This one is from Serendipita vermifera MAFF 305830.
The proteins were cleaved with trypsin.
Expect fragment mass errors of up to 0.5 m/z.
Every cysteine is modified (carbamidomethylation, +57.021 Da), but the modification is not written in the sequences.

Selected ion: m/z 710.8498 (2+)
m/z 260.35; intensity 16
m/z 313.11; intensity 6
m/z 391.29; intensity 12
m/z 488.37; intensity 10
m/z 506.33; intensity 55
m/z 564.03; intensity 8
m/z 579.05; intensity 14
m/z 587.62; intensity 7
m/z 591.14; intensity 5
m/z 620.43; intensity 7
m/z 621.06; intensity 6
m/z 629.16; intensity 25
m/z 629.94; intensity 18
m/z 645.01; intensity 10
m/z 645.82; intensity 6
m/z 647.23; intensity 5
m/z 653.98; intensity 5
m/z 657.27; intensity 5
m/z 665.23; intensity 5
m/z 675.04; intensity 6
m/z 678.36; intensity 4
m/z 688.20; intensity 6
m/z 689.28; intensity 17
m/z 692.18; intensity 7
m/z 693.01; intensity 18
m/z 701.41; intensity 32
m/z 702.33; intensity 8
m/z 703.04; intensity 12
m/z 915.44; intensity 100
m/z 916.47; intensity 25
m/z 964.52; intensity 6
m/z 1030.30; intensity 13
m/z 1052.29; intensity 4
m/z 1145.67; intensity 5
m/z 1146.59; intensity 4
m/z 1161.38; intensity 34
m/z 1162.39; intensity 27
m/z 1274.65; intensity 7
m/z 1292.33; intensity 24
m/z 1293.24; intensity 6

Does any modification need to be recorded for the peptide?
No reportable modification.

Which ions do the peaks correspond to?
260.35: y2
391.29: b3
488.37: b4-H2O
506.33: b4
689.28: y6
701.41: precursor-H2O²⁺
915.44: y8
916.47: y8 isotope
1030.30: y9
1145.67: y10
1146.59: y10 isotope
1161.38: b10
1162.39: b10 isotope
1292.33: y11
1293.24: y11 isotope

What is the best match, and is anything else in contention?
* KFDDPEVQSDIK (prob. 0.99)